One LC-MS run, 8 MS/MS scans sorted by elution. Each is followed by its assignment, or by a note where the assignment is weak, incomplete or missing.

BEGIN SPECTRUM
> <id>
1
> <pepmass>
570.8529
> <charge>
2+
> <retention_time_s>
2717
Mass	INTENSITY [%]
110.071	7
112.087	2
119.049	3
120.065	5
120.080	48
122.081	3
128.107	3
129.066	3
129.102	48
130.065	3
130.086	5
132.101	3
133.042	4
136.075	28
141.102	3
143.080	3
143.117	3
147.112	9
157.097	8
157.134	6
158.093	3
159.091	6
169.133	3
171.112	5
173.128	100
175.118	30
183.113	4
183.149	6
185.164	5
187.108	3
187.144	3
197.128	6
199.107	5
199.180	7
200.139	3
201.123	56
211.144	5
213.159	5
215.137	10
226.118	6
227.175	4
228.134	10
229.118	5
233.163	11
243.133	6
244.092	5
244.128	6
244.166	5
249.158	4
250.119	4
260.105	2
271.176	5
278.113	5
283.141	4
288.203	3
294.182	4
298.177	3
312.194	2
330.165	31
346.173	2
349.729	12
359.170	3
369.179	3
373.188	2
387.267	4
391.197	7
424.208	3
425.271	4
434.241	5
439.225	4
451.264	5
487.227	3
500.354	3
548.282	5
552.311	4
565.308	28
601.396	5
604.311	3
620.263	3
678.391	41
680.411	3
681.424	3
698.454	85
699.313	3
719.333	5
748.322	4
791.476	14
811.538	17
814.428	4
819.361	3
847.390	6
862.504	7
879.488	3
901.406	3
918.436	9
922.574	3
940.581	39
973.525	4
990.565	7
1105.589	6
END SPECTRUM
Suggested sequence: SIELPTILVR [very likely]
Precursor neutral mass: 1139.691 Da
Specificity: one end was not made by the enzyme
Labelled peaks: {"imm R-NH3": 112.09, "y1-NH3": 158.09, "internal PT-CO": 171.11, "a2": 173.13, "y1": 175.12, "b2-H2O": 183.11, "internal LP-CO": 183.15, "internal LV-CO": 185.16, "internal TI-CO": 187.14, "internal TI-H2O": 197.13, "internal PT": 199.11, "internal IL-CO": 199.18, "b2": 201.12, "internal LP": 211.14, "internal LV": 213.16, "internal TI": 215.14, "internal IL": 227.18, "internal IE": 243.13, "b3": 330.17, "y6++": 349.73, "y3": 387.27, "y4": 500.35, "y5": 601.40, "y6-NH3": 681.42, "y6": 698.45, "y7": 811.54, "y8-H2O": 922.57, "y8": 940.58}

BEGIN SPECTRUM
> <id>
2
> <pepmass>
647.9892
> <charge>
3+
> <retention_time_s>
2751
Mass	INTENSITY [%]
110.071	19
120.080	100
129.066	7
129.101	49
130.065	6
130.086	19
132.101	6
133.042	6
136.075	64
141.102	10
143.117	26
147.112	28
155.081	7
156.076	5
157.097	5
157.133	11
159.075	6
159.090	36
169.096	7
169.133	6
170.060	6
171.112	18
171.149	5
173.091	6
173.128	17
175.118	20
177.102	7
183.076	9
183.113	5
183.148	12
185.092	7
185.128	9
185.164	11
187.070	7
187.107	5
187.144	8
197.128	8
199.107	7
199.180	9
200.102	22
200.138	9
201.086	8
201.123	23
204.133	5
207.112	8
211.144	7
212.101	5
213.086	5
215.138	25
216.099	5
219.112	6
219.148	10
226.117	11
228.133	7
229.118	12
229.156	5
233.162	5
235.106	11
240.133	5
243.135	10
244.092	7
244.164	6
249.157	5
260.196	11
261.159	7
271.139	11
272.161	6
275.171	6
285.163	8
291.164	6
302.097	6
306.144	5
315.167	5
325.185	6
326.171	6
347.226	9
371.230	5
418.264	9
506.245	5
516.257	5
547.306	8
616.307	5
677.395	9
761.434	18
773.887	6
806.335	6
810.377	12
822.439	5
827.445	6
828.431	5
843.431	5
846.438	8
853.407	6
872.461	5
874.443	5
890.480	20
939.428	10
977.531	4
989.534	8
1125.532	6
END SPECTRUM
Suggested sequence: AQAYAN[Deamidated]GEFVELTEASLK [likely] / AQAYANGEFVELTEASLK at M+1 [long shot]
A deamidated peptide is hard to tell from a heavier isotope of the unmodified one.
Precursor neutral mass: 1940.946 Da
Labelled peaks (top candidate): {"imm F": 120.08, "y1-H2O": 129.10, "y1-NH3": 130.09, "imm Y": 136.08, "y1": 147.11, "b2-NH3": 183.08, "b2": 200.10, "y4-NH3++": 201.12, "internal AN[Deamidated]G": 244.09, "y2": 260.20, "b3": 271.14, "internal ASL": 272.16, "internal N[Deamidated]GE": 302.10, "internal AYA": 306.14, "y3": 347.23, "y4": 418.26, "y5": 547.31, "y7": 761.43, "y8-H2O": 872.46, "y8": 890.48}

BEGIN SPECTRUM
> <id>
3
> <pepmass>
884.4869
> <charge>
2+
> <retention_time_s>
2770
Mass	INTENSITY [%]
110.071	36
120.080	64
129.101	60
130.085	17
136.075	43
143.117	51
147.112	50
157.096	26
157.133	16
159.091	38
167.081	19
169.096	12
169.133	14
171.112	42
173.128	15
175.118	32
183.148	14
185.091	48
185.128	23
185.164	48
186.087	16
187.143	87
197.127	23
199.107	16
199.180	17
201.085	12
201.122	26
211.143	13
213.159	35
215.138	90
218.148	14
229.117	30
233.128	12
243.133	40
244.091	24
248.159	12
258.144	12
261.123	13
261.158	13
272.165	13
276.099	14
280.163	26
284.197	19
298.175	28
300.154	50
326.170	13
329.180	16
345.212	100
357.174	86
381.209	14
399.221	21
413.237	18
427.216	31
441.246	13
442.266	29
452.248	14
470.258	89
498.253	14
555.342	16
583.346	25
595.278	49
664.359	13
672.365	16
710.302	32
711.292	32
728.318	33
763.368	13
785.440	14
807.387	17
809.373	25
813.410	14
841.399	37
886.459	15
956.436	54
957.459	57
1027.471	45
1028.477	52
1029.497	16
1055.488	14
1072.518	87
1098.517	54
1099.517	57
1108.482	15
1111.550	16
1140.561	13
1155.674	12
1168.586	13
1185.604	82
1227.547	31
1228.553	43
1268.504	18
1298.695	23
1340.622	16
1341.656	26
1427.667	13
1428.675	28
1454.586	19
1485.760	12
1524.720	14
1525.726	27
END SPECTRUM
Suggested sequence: GIIDAILN[Deamidated]GDINNVPTK [very likely]
Precursor neutral mass: 1766.959 Da
Labelled peaks: {"y1-H2O": 129.10, "y1-NH3": 130.09, "a2": 143.12, "y1": 147.11, "b2": 171.11, "y2": 248.16, "internal VPT-H2O": 280.16, "b3": 284.20, "internal VPT": 298.18, "internal IDA": 300.15, "y3": 345.21, "b4-H2O": 381.21, "b4": 399.22, "internal IIDA": 413.24, "internal INNV": 441.25, "a5": 442.27, "b5-H2O": 452.25, "b5": 470.26, "b6": 583.35, "y6": 672.37, "y7": 785.44, "y10-NH3": 1055.49, "y10": 1072.52, "y11-NH3": 1168.59, "y11": 1185.60, "y12": 1298.70}

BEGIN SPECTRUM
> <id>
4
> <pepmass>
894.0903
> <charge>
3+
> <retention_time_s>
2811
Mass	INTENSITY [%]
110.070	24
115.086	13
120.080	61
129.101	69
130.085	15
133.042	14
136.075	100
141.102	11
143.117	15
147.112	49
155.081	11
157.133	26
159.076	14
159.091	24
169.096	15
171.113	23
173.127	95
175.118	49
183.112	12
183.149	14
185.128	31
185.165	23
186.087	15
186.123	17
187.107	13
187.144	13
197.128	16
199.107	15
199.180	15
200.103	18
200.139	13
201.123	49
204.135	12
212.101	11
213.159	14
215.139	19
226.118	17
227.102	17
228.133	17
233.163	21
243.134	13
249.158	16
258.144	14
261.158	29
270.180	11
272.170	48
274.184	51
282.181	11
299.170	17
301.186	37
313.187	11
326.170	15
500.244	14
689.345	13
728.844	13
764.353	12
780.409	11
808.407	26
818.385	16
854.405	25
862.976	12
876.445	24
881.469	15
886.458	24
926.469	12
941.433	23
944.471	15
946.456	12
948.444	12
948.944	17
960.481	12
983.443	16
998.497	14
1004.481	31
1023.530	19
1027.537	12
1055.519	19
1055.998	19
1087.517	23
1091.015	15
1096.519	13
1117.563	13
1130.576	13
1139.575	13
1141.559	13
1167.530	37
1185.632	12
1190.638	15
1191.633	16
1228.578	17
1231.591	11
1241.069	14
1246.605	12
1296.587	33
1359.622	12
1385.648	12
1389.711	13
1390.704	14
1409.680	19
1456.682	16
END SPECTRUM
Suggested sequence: SIGNQADVNAETALEYWEGDKDVR [near certain]
Precursor neutral mass: 2679.249 Da
Specificity: one end was not made by the enzyme
Labelled peaks: {"imm Y": 136.08, "imm W": 159.09, "a2": 173.13, "y1": 175.12, "b2-H2O": 183.11, "b2": 201.12, "b3": 258.14, "y2": 274.18, "b5": 500.24, "y6": 689.35, "y7": 818.39, "y16++": 948.44, "y16++ iso1": 948.94, "y8": 1004.48, "y19++": 1091.02, "y9": 1167.53, "y10": 1296.59, "y11": 1409.68}

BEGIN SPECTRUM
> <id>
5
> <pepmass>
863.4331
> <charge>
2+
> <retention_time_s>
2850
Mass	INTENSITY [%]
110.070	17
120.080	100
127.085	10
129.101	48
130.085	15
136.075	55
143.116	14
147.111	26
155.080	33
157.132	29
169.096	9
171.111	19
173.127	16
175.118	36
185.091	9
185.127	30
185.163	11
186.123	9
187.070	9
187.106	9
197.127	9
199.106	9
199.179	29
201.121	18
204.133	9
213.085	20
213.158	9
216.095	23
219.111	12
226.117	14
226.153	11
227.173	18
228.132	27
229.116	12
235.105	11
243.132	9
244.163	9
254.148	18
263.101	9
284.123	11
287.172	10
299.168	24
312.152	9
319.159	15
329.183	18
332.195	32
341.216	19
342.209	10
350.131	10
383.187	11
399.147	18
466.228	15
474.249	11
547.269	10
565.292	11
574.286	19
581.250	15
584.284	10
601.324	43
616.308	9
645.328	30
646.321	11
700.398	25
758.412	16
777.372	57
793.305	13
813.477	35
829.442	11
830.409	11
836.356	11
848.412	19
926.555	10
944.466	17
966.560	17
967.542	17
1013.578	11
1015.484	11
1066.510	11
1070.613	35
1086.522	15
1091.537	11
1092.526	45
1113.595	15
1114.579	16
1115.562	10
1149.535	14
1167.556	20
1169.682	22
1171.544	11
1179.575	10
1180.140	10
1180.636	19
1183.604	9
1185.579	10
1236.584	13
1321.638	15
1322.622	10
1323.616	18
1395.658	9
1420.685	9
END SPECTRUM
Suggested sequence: ALFASGSPFAPVDFN[Deamidated]GK [near certain]
Precursor neutral mass: 1724.852 Da
Labelled peaks: {"imm F": 120.08, "y1-H2O": 129.10, "y1-NH3": 130.09, "y1": 147.11, "a2": 157.13, "b2": 185.13, "y2-H2O": 186.12, "y2-NH3": 187.11, "y2": 204.13, "internal ASG": 216.10, "internal PVD": 312.15, "y3": 319.16, "b3": 332.20, "internal APVD": 383.19, "y4": 466.23, "y5": 581.25, "b7-H2O": 616.31, "y7": 777.37, "y8-H2O": 830.41, "y8": 848.41, "y10": 1092.53, "y11": 1179.58, "y12": 1236.58, "y13": 1323.62}

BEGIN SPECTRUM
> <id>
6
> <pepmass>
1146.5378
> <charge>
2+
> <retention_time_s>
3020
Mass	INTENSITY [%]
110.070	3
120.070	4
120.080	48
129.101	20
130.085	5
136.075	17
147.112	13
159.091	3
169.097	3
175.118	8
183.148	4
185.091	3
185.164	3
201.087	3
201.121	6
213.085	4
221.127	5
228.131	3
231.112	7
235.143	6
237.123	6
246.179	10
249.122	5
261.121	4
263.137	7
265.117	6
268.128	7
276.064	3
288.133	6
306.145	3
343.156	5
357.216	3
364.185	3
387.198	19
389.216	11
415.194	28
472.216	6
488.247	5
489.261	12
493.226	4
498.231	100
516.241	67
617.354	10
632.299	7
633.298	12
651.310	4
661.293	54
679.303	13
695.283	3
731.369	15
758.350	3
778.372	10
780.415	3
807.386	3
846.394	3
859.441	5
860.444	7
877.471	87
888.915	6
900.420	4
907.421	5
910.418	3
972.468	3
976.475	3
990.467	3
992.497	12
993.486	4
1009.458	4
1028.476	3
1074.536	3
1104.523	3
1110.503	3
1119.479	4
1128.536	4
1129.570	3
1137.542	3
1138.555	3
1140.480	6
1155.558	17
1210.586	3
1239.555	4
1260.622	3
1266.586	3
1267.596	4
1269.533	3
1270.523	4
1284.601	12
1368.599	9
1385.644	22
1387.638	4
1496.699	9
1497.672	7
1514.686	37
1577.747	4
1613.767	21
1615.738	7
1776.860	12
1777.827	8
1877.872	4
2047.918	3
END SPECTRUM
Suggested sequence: IN[Ammonia-loss]GFTYVETEYDPYKNEVK [likely]
Precursor neutral mass: 2291.061 Da
Labelled peaks: {"imm F": 120.08, "y1-H2O": 129.10, "y1-NH3": 130.09, "imm Y": 136.08, "y1": 147.11, "internal DP-CO": 185.09, "internal DP": 213.09, "internal FT-CO": 221.13, "internal FT-H2O": 231.11, "internal YV-CO": 235.14, "internal TY-CO": 237.12, "y2": 246.18, "internal FT": 249.12, "internal PY": 261.12, "internal YV": 263.14, "internal TY": 265.12, "b3": 268.13, "internal GFT-H2O": 288.13, "internal GFT": 306.15, "internal NEV": 343.16, "y3-H2O": 357.22, "internal TYV": 364.19, "a4": 387.20, "internal PYK": 389.22, "b4": 415.19, "a5": 488.25, "y4": 489.26, "internal TYVE": 493.23, "b5-H2O": 498.23, "b5": 516.24, "y5": 617.35, "internal PYKNE": 632.30, "a6": 651.31, "b6-H2O": 661.29, "b6": 679.30, "internal PYKNEV": 731.37, "b7": 778.37, "y6": 780.42, "y13++": 807.39, "y7-NH3": 860.44, "y7": 877.47, "y14++": 888.92, "b8": 907.42, "y8": 992.50, "b10-H2O": 1119.48, "p-H2O++": 1137.54, "y9": 1155.56, "y10-H2O": 1266.59, "y10-H2O iso1": 1267.60, "y10": 1284.60, "y11": 1385.64, "y12-H2O": 1496.70, "y12-NH3": 1497.67, "y12": 1514.69, "y13": 1613.77, "y15": 1877.87}

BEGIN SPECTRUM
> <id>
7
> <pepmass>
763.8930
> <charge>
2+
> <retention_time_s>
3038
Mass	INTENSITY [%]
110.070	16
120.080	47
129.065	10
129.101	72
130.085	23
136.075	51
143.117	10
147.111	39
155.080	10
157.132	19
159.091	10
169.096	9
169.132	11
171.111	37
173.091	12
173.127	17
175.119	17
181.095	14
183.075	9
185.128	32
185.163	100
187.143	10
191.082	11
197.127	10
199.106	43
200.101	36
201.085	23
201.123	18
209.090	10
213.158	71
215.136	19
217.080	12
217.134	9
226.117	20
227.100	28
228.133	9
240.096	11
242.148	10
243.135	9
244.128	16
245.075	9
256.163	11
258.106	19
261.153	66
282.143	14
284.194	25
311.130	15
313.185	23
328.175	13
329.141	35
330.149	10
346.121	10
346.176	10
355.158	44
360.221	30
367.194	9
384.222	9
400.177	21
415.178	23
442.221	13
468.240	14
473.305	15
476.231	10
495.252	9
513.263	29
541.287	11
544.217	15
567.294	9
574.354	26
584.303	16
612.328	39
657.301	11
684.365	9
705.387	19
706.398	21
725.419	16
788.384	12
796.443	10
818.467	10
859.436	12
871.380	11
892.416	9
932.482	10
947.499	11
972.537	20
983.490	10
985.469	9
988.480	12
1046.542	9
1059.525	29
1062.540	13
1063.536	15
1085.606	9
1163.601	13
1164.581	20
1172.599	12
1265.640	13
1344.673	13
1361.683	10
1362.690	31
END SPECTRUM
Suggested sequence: PEQIAEAALQDDVK [likely]
Precursor neutral mass: 1525.771 Da
Labelled peaks: {"y1-H2O": 129.10, "y1-NH3": 130.09, "y1": 147.11, "a2": 199.11, "b2-H2O": 209.09, "b2": 227.10, "b3": 355.16, "b4": 468.24, "y4": 476.23, "y8": 859.44, "y9": 988.48, "y10": 1059.53, "y11": 1172.60}

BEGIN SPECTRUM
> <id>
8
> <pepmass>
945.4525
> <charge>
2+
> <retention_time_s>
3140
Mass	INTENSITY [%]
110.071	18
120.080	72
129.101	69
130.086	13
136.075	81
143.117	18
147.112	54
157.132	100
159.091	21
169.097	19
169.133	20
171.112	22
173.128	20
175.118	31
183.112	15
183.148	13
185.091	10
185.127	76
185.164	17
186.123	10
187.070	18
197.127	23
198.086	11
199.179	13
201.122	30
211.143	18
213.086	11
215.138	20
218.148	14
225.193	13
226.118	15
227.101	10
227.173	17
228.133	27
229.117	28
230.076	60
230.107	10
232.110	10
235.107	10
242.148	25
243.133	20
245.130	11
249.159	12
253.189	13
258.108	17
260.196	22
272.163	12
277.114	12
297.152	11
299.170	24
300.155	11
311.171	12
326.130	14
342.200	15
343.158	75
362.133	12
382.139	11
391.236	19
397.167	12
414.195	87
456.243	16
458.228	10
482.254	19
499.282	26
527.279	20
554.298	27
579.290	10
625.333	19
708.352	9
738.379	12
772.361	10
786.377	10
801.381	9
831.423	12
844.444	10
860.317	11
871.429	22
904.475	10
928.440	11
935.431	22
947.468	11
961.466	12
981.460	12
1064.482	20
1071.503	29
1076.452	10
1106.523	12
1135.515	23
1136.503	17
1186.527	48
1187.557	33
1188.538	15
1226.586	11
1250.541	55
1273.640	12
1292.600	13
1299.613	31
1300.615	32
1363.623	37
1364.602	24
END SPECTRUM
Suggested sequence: AINDLLDAEYM[Oxidation]AYMLK [near certain]
Precursor neutral mass: 1888.890 Da
Specificity: one end was not made by the enzyme
Labelled peaks: {"y1-H2O": 129.10, "y1-NH3": 130.09, "imm Y": 136.08, "y1": 147.11, "a2": 157.13, "b2": 185.13, "y2": 260.20, "b3": 299.17, "internal LDA": 300.16, "internal DLL": 342.20, "internal IND": 343.16, "internal YM[Oxidation]A": 382.14, "y3": 391.24, "b4-NH3": 397.17, "b4": 414.20, "internal INDL": 456.24, "a5": 499.28, "b5": 527.28, "y4": 554.30, "y5": 625.33, "y6": 772.36, "y7-CH4SO": 871.43, "y7": 935.43, "y8": 1064.48, "y9": 1135.52, "y10": 1250.54, "y11": 1363.62}

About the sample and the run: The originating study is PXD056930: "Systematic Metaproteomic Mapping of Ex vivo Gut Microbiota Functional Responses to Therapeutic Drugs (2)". Experimental condition: organism: human gut metagenome; material: feces (ex vivo cultured gut microbiota). Enzyme used for proteolysis: trypsin. The spectra come from Orbitrap Exploris 480, and fragmentation was by HCD.